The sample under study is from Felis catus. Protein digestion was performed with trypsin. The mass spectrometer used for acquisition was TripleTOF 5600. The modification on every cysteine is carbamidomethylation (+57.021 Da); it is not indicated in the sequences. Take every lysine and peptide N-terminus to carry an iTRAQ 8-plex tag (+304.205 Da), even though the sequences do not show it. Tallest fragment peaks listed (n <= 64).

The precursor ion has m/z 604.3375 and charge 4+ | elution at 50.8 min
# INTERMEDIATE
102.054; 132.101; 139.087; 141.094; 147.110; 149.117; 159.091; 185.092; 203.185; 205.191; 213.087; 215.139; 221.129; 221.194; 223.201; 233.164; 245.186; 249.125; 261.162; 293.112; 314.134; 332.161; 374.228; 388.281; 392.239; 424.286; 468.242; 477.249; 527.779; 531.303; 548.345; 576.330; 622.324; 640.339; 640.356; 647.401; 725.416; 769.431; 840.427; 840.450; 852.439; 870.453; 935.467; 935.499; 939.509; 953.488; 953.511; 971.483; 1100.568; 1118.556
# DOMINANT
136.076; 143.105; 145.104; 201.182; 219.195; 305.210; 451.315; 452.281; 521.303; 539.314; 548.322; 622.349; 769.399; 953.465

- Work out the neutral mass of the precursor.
  Neutral mass: 2413.321 Da; formula: (m/z − 1.00728) × 4.

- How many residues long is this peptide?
  The peptide is 15 residues long.

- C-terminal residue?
  Leucine or isoleucine (L/I).

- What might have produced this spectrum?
  FSTETTFLVDKYEIL (secure, 99%)

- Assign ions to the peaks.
  - y1, 132.101
- y2, 245.186
- y3, 374.228
- b1, 452.281
- b2, 539.314
- b3, 640.356
- b4, 769.399
- b5, 870.453
- b6, 971.483
- b7, 1118.556
- b11 2+, 939.509
- b2-H2O, 521.303
- b3-H2O, 622.349
- b5-H2O, 852.439
- b6-H2O, 953.488
- b7-H2O, 1100.568
- a1, 424.286
- int. VDK, 647.401
- immonium E, 102.054
- immonium Y, 136.076
- intact tag, 305.210

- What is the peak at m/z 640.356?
  The peak at m/z 640.356 is b3: the first 3 residues (FST), charge 1+.